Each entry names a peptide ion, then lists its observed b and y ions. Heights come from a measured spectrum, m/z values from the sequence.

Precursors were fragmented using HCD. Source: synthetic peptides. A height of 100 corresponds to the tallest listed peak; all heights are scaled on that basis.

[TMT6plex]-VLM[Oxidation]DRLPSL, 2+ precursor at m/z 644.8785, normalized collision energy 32
    [1070.6229,18] (b7)
    [960.5182,31] (y8)
    [847.4342,8] (y7)
    [704.3850,34] (b4)
    [700.3988,18] (y6)
    [589.3581,19] (b3)
    [585.3719,90] (y5)
    [579.3311,20] (b8++)
    [487.2887,40] (b6++)
    [442.3227,35] (b2)
    [430.7467,61] (b5++)
    [429.2708,21] (y4)
    [329.2386,83] (b1)
    [316.1867,100] (y3)

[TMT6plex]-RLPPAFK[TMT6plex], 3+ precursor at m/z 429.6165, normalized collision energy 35
    [911.5665,6] (b6)
    [901.5709,5] (y6)
    [788.4868,26] (y5)
    [764.4980,11] (b5)
    [693.4609,5] (b4)
    [691.4340,77] (y4)
    [594.3813,74] (y3)
    [523.3442,100] (y2)
    [499.3554,10] (b2)
    [456.2869,7] (b6++)
    [394.7470,34] (y5++)
    [386.2713,42] (b1)
    [382.7527,16] (b5++)
    [376.2757,73] (y1)
    [347.2341,30] (b4++)
    [346.2206,16] (y4++)
    [298.7077,22] (b3++)
    [262.1757,5] (y2++)
    [250.1813,9] (b2++)
    [193.6393,61] (b1++)

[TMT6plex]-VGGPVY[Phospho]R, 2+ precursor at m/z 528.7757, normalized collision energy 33
    [882.4324,43] (b6)
    [728.3127,93] (y6)
    [671.2913,23] (y5)
    [639.4027,72] (b5)
    [614.2698,15] (y4)
    [443.2816,29] (b3)
    [418.1486,8] (y2)
    [386.2601,16] (b2)
    [329.2386,54] (b1)
    [175.1190,100] (y1)

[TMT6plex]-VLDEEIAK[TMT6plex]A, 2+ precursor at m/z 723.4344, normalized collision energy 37
    [1117.6302,30] (y8)
    [1004.5461,20] (y7)
    [999.5560,18] (b7)
    [928.5189,24] (b6)
    [889.5192,35] (y6)
    [815.4348,45] (b5)
    [760.4766,16] (y5)
    [686.3922,22] (b4)
    [678.9106,36] (b8++)
    [631.4340,26] (y4)
    [557.3496,85] (b3)
    [518.3500,48] (y3)
    [447.3128,39] (y2)
    [442.3227,34] (b2)
    [329.2386,100] (b1)